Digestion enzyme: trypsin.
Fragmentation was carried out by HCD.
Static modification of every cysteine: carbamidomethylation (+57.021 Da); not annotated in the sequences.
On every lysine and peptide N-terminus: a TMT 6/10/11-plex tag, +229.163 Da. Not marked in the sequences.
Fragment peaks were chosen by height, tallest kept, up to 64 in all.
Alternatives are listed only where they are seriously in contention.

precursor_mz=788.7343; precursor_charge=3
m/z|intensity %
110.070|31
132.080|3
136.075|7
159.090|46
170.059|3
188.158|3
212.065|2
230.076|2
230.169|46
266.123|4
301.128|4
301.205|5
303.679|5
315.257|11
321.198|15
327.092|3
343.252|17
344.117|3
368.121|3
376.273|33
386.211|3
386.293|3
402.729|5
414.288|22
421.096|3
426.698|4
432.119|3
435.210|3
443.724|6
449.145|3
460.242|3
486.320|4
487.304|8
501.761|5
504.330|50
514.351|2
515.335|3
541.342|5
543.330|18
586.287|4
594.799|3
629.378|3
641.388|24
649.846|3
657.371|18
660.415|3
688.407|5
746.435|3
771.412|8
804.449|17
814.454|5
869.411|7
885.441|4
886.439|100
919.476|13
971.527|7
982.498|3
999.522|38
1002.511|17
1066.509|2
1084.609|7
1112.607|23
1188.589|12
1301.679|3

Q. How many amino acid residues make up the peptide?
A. 15 residues long.

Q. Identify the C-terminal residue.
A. That is lysine (K).

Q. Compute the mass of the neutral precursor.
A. First m/z − 1.00728, then × 3: 2363.181 Da.

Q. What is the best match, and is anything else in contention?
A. {"IAENNDLLWM[+15.9949]DYHQK": 0.99}

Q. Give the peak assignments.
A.
imm H 110.070
imm Y 136.075
imm W 159.090
int ND 230.076
intact tag 230.169
int HQ 266.123
int YH 301.128
a1+ 315.257
y3++ 321.198
b1+ 343.252
int NND 344.117
y1+ 376.273
a2+ 386.293
y4++ 402.729
b2+ 414.288
int WM[+15.9949]D 449.145
y5++ 460.242
y2-H2O+ 486.320
y2-NH3+ 487.304
y2+ 504.330
a3+ 515.335
b3+ 543.330
a4+ 629.378
y3+ 641.388
b4+ 657.371
b5+ 771.412
y4+ 804.449
b6-NH3+ 869.411
b6+ 886.439
y5+ 919.476
a7+ 971.527
b7-NH3+ 982.498
b7+ 999.522
y6-CH4SO+ 1002.511
y6+ 1066.509
a8+ 1084.609
b8+ 1112.607
y7-CH4SO+ 1188.589
y8-CH4SO+ 1301.679

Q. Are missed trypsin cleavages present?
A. No missed sites.

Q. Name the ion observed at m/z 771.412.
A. m/z 771.412 represents b5+, namely the first 5 residues (IAENN), charge 1+.

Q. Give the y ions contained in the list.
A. y1, y2, y3, y4, y5 and y6.